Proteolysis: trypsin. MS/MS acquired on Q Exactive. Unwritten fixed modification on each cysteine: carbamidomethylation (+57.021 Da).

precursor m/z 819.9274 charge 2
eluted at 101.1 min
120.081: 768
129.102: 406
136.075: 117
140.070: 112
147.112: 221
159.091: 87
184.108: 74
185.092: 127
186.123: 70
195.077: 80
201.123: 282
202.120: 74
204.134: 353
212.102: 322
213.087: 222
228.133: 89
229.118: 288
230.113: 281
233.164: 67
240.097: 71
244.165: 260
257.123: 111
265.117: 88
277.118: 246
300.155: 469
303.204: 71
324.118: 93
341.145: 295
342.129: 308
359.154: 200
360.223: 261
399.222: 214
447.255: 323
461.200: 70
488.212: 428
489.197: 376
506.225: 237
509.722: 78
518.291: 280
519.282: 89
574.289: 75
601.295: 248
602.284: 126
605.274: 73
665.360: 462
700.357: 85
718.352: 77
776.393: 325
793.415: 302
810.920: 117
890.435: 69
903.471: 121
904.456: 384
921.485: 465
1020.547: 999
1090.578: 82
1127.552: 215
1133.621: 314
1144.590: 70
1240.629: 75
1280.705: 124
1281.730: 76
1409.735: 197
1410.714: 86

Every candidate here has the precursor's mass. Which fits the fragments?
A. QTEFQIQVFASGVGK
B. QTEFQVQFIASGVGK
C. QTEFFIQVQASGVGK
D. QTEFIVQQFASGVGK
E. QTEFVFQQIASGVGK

D - QTEFIVQQFASGVGK.

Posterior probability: 99%
Ions assigned: 120.08 = imm F; 129.10 = y1-H2O; 147.11 = y1; 186.12 = y2-H2O; 202.12 = a2; 204.13 = y2; 212.10 = b2-H2O; 213.09 = b2-NH3; 228.13 = internal VQ; 230.11 = b2; 257.12 = internal QQ; 277.12 = internal EF; 303.20 = y3; 341.15 = b3-H2O; 342.13 = b3-NH3; 359.15 = b3; 360.22 = y4; 447.26 = y5; 488.21 = b4-H2O; 489.20 = b4-NH3; 506.23 = b4; 518.29 = y6; 601.30 = b5-H2O; 602.28 = b5-NH3; 665.36 = y7; 700.36 = b6-H2O; 776.39 = y8-NH3; 793.42 = y8; 810.92 = prec-H2O(2+); 903.47 = y9-H2O; 904.46 = y9-NH3; 921.49 = y9; 1020.55 = y10; 1133.62 = y11; 1280.71 = y12; 1409.74 = y13